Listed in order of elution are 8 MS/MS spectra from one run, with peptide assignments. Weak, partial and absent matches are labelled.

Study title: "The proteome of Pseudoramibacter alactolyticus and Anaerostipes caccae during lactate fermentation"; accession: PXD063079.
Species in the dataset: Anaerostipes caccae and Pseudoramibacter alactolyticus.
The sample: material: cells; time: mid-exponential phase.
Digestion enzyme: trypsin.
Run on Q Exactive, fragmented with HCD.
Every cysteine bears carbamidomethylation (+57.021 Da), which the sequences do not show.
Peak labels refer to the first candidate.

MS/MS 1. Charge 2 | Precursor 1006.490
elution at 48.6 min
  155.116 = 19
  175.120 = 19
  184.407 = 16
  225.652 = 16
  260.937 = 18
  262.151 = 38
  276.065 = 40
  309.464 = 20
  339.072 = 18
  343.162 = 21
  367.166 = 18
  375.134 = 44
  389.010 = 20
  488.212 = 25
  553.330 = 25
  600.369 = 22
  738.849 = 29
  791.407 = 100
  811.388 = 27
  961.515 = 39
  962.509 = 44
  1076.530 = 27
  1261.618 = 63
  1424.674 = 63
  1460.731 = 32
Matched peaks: 175.120 y1, 262.151 y2, 791.407 y7, 961.515 y9, 1076.530 y10, 1261.618 y12, 1424.674 y13, 488.212 b4, 811.388 y15-NH3^2, 276.065 internal CD, 375.134 internal VCD
Candidate: LVCDVYGQDGLPFIGDSR with an M+1 precursor
How sure: 0.90
Alternative assignments: none

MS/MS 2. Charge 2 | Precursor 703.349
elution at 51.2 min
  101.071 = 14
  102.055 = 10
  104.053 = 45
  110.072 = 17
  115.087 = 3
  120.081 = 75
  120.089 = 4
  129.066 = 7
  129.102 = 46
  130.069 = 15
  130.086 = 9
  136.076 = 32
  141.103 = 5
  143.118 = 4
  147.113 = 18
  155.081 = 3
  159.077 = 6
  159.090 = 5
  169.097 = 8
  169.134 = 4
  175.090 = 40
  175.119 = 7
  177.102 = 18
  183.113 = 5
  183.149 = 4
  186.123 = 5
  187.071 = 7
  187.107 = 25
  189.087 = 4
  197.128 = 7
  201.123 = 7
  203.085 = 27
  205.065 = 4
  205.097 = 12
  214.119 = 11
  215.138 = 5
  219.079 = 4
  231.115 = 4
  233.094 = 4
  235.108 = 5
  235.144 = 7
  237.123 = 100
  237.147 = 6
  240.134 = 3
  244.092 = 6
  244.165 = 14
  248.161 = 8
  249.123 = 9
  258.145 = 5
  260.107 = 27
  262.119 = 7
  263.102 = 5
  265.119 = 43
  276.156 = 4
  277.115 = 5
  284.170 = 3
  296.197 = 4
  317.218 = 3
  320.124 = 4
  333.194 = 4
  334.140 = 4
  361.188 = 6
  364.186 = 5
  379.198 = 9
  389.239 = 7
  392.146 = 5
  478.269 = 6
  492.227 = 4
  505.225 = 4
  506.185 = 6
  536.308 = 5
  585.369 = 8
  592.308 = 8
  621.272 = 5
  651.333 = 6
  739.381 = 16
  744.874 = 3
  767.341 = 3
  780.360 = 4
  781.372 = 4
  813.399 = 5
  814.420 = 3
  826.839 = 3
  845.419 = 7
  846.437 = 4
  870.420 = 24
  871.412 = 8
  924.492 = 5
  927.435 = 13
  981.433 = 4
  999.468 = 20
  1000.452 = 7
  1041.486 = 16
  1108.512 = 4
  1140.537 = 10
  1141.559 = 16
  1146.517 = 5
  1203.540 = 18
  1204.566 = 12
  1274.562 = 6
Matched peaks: 147.113 y1, 276.156 y2, 389.239 y3, 536.308 y4, 651.333 y5, 927.435 y7, 1041.486 y8, 265.119 b2, 364.186 b3, 129.102 y1-H2O, 130.086 y1-NH3, 258.145 y2-H2O, 237.123 a2, 361.188 internal VNF, 392.146 internal FED, 505.225 internal EDFL, 506.185 internal NFED, 102.055 Imm-E, 120.081 Imm-F, 136.076 Imm-Y
Candidate: TYVNFEDFLEK with an M+1 precursor
How sure: 0.90
Alternative assignments: none

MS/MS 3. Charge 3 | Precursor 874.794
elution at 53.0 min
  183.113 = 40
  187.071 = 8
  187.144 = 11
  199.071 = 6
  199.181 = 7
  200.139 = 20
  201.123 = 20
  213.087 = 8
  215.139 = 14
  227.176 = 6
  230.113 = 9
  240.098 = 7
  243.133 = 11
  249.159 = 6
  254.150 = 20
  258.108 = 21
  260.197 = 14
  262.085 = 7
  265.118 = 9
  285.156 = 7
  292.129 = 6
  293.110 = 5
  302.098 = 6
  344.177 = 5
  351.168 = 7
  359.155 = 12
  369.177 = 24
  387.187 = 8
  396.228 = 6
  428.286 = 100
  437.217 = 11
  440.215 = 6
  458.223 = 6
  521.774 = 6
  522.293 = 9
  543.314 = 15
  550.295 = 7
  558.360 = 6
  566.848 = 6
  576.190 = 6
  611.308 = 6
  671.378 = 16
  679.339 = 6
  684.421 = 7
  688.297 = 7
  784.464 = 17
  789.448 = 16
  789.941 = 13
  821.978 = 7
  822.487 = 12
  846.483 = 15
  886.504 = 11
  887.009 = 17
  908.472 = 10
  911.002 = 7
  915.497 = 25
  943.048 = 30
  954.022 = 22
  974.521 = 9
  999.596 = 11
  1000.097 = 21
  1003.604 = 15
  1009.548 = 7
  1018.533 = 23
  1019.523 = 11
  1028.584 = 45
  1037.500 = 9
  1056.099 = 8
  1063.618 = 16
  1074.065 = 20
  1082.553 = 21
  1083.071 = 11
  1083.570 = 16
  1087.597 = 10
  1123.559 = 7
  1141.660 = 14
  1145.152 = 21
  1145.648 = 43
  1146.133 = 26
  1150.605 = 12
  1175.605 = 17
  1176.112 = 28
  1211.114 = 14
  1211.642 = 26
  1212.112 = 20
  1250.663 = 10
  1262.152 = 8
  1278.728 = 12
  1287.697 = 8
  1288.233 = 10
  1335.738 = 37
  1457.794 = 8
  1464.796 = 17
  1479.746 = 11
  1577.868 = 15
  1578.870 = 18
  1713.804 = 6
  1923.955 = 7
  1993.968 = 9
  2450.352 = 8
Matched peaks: 260.197 y2, 428.286 y4, 543.314 y5, 671.378 y6, 784.464 y7, 915.497 y8, 1028.584 y9, 1141.660 y10, 1278.728 y11, 1335.738 y12, 1464.796 y13, 1577.868 y14, 789.448 y14^2, 954.022 y17^2, 1018.533 y18^2, 1082.553 y19^2, 1175.605 y21^2, 1211.114 y22^2, 201.123 b2, 458.223 b5, 1009.548 y18-H2O^2, 1074.065 y19-NH3^2, 183.113 b2-H2O, 254.150 b3-H2O, 440.215 b5-H2O, 230.113 internal TAG, 240.098 internal AGE-H2O, 258.108 internal AGE, 359.155 internal TAGE, 437.217 internal LEGH, 1176.112 y21^2 isotope, 1578.870 y14 isotope
Candidate: VTAGEQESEILEGHILMIQDPAIK with an M+1 precursor
How sure: 0.99
Alternative assignments: none

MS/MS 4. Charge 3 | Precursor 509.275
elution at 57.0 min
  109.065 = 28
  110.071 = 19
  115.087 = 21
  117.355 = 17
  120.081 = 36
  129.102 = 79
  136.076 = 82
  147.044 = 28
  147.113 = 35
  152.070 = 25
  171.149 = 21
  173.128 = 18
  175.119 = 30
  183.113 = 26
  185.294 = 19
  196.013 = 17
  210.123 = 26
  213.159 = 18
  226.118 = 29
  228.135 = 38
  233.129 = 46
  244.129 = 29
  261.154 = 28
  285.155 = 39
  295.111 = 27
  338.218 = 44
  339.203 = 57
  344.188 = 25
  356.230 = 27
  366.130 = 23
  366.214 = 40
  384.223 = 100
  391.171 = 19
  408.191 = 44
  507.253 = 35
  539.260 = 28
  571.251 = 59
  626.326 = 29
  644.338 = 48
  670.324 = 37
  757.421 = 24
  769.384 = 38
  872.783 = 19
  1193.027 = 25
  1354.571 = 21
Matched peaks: 147.113 y1, 261.154 y2, 571.251 y4, 670.324 y5, 769.384 y6, 228.135 b2, 285.155 b3, 384.223 b4, 644.338 b6, 757.421 b7, 129.102 y1-H2O, 244.129 y2-NH3, 210.123 b2-H2O, 366.214 b4-H2O, 626.326 b6-H2O, 356.230 a4, 213.159 internal IV, 120.081 Imm-F, 136.076 Imm-Y
Candidate: QVGVPYIVVFM[Dioxidation]NK
How sure: 0.90
Alternative assignments: none

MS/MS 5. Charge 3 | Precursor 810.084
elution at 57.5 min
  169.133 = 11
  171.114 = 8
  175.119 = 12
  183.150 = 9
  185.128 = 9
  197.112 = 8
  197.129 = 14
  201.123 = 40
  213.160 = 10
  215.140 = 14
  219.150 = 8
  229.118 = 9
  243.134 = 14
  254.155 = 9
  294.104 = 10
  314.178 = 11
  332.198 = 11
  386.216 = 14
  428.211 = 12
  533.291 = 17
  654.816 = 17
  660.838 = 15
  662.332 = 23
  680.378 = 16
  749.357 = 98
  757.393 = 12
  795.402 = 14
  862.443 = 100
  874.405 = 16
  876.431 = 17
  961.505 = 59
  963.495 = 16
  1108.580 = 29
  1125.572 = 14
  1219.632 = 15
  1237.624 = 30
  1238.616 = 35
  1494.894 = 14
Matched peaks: 175.119 y1, 386.216 y3, 533.291 y4, 662.332 y5, 749.357 y6, 862.443 y7, 961.505 y8, 1108.580 y9, 1237.624 y10, 229.118 b2, 795.402 y13-H2O^2, 201.123 a2, 213.160 internal VI, 215.140 internal EI-CO, 243.134 internal EI
Candidate: DLKKYDGQEIEFVISEFNPR with an M+1 precursor
How sure: 0.98
Alternative assignments: none

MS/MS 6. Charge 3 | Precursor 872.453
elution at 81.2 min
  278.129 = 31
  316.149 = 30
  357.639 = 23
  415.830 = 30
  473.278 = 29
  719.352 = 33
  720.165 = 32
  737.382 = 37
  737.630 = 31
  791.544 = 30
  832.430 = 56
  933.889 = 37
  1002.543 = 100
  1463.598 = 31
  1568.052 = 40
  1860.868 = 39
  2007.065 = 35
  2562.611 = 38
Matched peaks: 473.278 y4, 719.352 y6, 832.430 y7, 1002.543 y9, 316.149 b3
Candidate: TDVVTAEGLDIIGNDVGLIMDQAVR with an M+1 precursor
How sure: 0.55
Alternative assignments: none

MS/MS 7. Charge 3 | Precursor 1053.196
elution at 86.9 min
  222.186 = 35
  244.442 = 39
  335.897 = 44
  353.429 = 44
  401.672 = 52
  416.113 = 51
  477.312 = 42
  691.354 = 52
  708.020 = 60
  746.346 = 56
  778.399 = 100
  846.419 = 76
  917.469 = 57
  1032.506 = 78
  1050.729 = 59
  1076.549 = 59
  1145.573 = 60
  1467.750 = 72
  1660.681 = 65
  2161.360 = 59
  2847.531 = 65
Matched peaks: 691.354 y7, 778.399 y8, 1467.750 y14, 1076.549 b10, 917.469 y18-H2O^2, 1032.506 y20-NH3^2, 746.346 b7-NH3
Candidate: VSSIDNFISINN[Deamidated]AVDVDLYGQISAESSGIK with an M+1 precursor
How sure: 0.20
Alternative assignments: VSSIDNFISIN[Deamidated]NAVDVDLYGQISAESSGIK with an M+1 precursor 0.20; VSSIDN[Deamidated]FISINNAVDVDLYGQISAESSGIK with an M+1 precursor 0.15; VSSIDNFISINNAVDVDLYGQISAESSGIK with an M+2 precursor 0.05

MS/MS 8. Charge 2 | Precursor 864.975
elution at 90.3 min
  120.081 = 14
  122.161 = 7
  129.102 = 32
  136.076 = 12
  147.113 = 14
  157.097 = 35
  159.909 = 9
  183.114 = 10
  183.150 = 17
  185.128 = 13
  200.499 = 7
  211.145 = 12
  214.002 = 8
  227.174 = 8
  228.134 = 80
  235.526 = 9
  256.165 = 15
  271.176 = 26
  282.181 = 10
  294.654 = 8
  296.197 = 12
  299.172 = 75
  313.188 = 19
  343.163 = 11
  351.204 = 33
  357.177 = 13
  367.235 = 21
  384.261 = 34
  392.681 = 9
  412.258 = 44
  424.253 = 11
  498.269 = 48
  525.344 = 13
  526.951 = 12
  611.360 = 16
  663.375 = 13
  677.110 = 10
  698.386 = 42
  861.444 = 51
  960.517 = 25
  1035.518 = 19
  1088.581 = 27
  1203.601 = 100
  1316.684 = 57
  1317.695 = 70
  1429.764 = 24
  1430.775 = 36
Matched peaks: 147.113 y1, 351.204 y3, 498.269 y4, 611.360 y5, 698.386 y6, 861.444 y7, 960.517 y8, 1088.581 y9, 1203.601 y10, 1316.684 y11, 1429.764 y12, 157.097 b2, 228.134 b3, 299.172 b4, 412.258 b5, 525.344 b6, 129.102 a2, 271.176 a4, 384.261 a5, 185.128 internal AL, 227.174 internal LI, 256.165 internal AAL, 343.163 internal DQV, 357.177 internal IDQ, 120.081 Imm-F, 136.076 Imm-Y, 1317.695 y11 isotope, 1430.775 y12 isotope
Candidate: GVAALIDQVYSLFGFK with an M+1 precursor
How sure: 0.99
Alternative assignments: none